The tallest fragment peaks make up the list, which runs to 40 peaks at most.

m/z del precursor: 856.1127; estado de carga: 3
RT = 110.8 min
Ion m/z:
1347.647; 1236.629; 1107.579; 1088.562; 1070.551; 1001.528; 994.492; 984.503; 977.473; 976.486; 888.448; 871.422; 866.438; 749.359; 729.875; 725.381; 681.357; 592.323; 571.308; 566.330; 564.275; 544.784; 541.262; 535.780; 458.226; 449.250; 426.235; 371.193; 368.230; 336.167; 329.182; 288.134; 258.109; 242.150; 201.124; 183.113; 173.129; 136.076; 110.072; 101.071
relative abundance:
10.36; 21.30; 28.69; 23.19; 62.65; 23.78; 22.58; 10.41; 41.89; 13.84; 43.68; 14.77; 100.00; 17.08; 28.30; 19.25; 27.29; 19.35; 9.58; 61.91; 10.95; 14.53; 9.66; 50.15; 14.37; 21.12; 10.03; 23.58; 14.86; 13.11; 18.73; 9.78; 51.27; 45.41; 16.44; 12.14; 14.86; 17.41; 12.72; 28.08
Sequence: LPLNTDAYLSLQELQGQDPTHLV with an M+1 precursor
Assignment confidence: probable, 90%
Modifications: none; Formula: C114H181N29O38; Calculated mass: 2564.3122 Da; Share of listed intensity explained: 84%; Backbone bonds with an ion: 11 of 22; Source protein: Interleukin-2 receptor subunit beta (IL2RB, P14784); Location: 529-551; Residues the ladder does not order: L1-A7, L11-Q12, G16-Q17, P19-T20, H21-V23
Annotated peaks: 866.438 [y8]; 1070.551 [b10-H2O]; 566.330 [y5]; 258.109 [internal-QE]; 242.150 [internal-LQ]; 888.448 [b8]; 977.473 [y9-NH3]; 1107.579 [y10]; 101.071 [Q immonium]; 681.357 [y6]; 1001.528 [b9]; 371.193 [internal-LQE]; 1088.562 [b10]; 994.492 [y9]; 1236.629 [y11]; 449.250 [internal-PTHL]; 725.381 [b7]; 329.182 [internal-LNT]; 136.076 [Y immonium]; 201.124 [internal-LS]; 173.129 [internal-LS-CO]; 368.230 [y3]; 871.422 [b8-NH3]; 458.226 [internal-SLQE]; 976.486 [y9-H2O]; 336.167 [internal-PTH]; 110.072 [H immonium]; 183.113 [internal-LS-H2O]; 984.503 [b9-NH3]; 1347.647 [y12-NH3]; 426.235 [internal-PLNT]; 541.262 [internal-PLNTD]

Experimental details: Organism of origin: Homo sapiens. The study compares tyrosine phosphorylation signaling triggered by the related cytokines IL-2 and IL-15 in leukemic CD4+ T-cells. Triple SILAC-labelled Kit225 cells were left unstimulated, or stimulated with IL-2 or IL-15 for 5 min, then combined 1:1:1. Phosphotyrosine proteins were immunoprecipitated and gel-fractionated, with or without TiO2 phosphopeptide enrichment, in two biological replicates. Experimental condition: strain: Kit225; material: T-cells; silac mix: unstimulated (light), IL-2 5 min (medium), IL-15 5 min (heavy); method: triple SILAC, Q Exactive; extract: phosphotyrosine immunoprecipitation. How were the ions fragmented? By HCD.